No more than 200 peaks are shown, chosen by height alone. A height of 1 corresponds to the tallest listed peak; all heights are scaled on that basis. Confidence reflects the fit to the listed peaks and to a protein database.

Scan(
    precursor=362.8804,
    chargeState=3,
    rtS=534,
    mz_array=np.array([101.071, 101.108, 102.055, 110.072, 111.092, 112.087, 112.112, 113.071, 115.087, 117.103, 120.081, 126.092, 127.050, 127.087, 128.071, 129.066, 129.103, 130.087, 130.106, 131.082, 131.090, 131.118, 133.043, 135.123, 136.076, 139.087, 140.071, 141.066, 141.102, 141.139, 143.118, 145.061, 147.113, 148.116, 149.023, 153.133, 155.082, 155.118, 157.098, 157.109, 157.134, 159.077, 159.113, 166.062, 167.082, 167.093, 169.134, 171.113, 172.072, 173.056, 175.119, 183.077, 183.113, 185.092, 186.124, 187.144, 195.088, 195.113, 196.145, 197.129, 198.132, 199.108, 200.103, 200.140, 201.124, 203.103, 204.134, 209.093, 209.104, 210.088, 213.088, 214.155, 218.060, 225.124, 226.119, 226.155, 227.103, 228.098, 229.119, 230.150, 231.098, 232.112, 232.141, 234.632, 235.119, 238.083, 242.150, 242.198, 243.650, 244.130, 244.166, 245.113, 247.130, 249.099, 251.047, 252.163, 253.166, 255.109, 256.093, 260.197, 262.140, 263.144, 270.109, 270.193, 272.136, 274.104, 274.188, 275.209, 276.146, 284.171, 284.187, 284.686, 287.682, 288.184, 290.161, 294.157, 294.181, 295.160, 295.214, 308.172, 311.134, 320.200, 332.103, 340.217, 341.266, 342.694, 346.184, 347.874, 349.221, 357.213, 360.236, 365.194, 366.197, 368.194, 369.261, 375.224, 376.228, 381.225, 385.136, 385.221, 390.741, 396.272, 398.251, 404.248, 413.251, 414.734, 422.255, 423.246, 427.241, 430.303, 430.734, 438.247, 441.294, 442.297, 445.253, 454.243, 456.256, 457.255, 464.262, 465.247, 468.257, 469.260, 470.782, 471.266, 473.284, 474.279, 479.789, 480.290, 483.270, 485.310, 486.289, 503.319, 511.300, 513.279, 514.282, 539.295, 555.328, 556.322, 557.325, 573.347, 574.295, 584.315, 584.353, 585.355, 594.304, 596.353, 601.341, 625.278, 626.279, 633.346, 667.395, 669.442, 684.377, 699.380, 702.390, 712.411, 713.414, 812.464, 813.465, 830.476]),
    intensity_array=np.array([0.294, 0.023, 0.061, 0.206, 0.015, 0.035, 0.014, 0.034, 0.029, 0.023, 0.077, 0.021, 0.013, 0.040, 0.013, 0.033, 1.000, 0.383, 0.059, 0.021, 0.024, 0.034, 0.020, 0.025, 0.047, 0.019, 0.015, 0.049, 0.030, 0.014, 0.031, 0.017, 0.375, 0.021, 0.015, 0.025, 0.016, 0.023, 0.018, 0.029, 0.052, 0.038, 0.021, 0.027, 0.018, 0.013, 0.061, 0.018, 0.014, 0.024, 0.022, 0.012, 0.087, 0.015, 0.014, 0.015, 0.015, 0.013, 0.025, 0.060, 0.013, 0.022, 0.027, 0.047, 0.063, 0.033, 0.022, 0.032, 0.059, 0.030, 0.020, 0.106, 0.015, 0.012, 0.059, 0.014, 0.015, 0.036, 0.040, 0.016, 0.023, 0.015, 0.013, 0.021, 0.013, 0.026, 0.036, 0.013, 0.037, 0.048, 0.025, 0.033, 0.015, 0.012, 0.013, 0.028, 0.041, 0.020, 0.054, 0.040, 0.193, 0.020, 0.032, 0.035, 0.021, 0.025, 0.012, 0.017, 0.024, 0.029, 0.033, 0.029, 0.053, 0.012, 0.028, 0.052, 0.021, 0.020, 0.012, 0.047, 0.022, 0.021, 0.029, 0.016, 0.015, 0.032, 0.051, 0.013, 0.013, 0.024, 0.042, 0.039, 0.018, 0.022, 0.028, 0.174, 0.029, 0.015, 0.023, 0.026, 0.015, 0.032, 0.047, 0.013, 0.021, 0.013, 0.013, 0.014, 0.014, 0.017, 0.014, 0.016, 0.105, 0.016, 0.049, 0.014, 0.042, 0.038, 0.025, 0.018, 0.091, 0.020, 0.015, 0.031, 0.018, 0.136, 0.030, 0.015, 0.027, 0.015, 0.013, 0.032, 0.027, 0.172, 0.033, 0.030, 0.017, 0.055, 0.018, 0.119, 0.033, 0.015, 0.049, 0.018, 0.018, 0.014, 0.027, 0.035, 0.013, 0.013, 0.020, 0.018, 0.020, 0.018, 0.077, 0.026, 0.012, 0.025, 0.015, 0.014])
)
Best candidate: [Carbamidomethyl]-ALRDAKLDK
Confidence: 85%
Runners-up: n/a
Molecular formula: C46H83N15O15; Calculated mass: 1085.6193 Da; Precursor mass error: +0.1 ppm; Explained intensity: 45%; Backbone bonds with an ion: 8 of 8; Measured neutral mass: 1085.619 Da; Residues the ladder does not order: none
Annotated peaks:
a1+	101.071
immonium K	101.108
immonium R-NH3	112.087
b1+	129.066
y1-H2O+	129.103
y1-NH3+	130.087
y1-H2O+ isotope	130.106
y1-NH3+ isotope	131.090
y1+	147.113
y1+ isotope	148.116
a2+	214.155
b2+	242.150
y4-NH3++	243.650
y2-H2O+	244.130
y2-NH3+	245.113
y4++	252.163
y2+	262.140
y2+ isotope	263.144
y5++	287.682
y5++ isotope	288.184
y3-H2O+	357.213
y3+	375.224
y3+ isotope	376.228
b3-NH3+	381.225
LRD internal	385.221
b3+	398.251
b7-H2O++	404.248
b7++	413.251
y7-NH3++	414.734
y7++	423.246
LRDA internal	456.256
y8-H2O++	470.782
RDAK internal	471.266
y8++	479.789
y8++ isotope	480.290
y4-H2O+	485.310
y4-NH3+	486.289
y4+	503.319
b4+	513.279
b4+ isotope	514.282
a5+	556.322
a5+ isotope	557.325
b5+	584.315
b6+	712.411
b6+ isotope	713.414

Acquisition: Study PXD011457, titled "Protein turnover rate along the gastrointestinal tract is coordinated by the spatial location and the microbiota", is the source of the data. Taxon: Mus musculus. Sample details: fraction: SAX fraction pH 11. Proteins were digested with trypsin. Fragmentation was carried out by HCD.